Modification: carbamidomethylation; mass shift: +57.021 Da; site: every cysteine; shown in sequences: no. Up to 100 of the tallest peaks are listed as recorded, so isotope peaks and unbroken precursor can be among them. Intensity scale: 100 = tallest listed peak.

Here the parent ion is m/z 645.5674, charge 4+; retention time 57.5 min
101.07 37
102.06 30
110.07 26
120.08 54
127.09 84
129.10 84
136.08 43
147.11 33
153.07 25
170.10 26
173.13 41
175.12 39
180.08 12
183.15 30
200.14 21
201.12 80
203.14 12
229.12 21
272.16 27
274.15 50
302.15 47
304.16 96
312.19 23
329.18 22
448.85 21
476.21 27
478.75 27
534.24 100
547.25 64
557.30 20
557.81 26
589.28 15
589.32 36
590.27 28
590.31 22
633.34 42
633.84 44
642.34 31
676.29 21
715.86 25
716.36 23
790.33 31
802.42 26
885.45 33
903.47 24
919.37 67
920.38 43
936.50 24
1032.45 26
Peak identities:
y_2 304.16
b_2 201.12
y_8 919.37
y_5 547.25
y_8 iso1 920.38
a_2 173.13
y_1 175.12
b_8-H2O 885.45
b_12-H2O++ 642.34
y_7 790.33
imm E 102.06
b_5 590.27
y_4 476.21
imm H 110.07
b_7 802.42
y_9 1032.45
b_10++ iso1 557.81
b_13-H2O++ 715.86
b_8 903.47
b_13-H2O++ iso1 716.36
internal TPL 312.19
internal LD 229.12
y_6 676.29
b_10++ 557.30
Peptide call: SLDHHIVTPLTSM[+15.9949]VIENEAGDER
Confidence: high
Alternative assignments: SLDHHIVTP[+15.9949]LTSMVIENEAGDER, very low
Mods: oxidation on M13; Elemental formula: C108H175N31O40S; Backbone bonds with an ion: 13 of 22; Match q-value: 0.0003; Protein: Inter-alpha-trypsin inhibitor heavy chain 2 (ITIH2, F7DAF6); Position in protein: 616-638; Species: Equus caballus; Precursor neutral mass: 2578.240 Da; Order not shown by the fragments: S1-L2, D3-H5, I6-V7, P9-L10, T11-V14, G20-D21

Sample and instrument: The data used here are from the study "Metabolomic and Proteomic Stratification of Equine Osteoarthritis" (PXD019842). Species sampled: Equus caballus. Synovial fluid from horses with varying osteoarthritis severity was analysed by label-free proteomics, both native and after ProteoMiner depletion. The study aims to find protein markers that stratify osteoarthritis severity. Sample details: material: synovial fluid; extract: ProteoMiner depleted. The enzyme used for digestion was trypsin. The data come from Q Exactive.